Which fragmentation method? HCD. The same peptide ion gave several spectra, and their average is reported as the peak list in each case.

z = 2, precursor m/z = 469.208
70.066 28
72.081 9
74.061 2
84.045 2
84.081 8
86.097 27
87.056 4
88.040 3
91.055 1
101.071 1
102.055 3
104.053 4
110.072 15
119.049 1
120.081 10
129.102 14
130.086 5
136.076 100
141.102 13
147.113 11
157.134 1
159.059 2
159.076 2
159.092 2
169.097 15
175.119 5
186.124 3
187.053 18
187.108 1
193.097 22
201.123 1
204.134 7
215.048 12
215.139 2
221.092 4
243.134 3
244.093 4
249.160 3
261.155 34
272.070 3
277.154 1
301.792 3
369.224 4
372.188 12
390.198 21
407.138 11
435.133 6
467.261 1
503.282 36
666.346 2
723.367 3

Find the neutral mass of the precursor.
Using (m/z − 1.00728) × 2, the mass is 936.401 Da.

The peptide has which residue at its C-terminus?
Residue: lysine (K).

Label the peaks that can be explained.
84.045: imm. E-H2O, 84.081: imm. K-NH3, 86.097: imm. L/I, 102.055: imm. E, 129.102: y1-H2O, 130.086: y1-NH3, 136.076: imm. Y, 147.113: y1, 186.124: y2-H2O, 187.053: a2, 187.108: y2-NH3, 193.097: internal GY-CO, 204.134: y2, 215.048: b2, 215.139: internal LE-CO, 221.092: internal GY, 243.134: internal LE, 244.093: internal EGG, 249.160: internal YL-CO, 261.155: y3, 272.070: b3, 277.154: internal YL, 372.188: y4-H2O, 390.198: y4, 407.138: a4, 435.133: b4, 503.282: y5, 666.346: y6, 723.367: y7

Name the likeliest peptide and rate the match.
C[Pyro-carbamidomethyl]AGYLEGGK [0.99]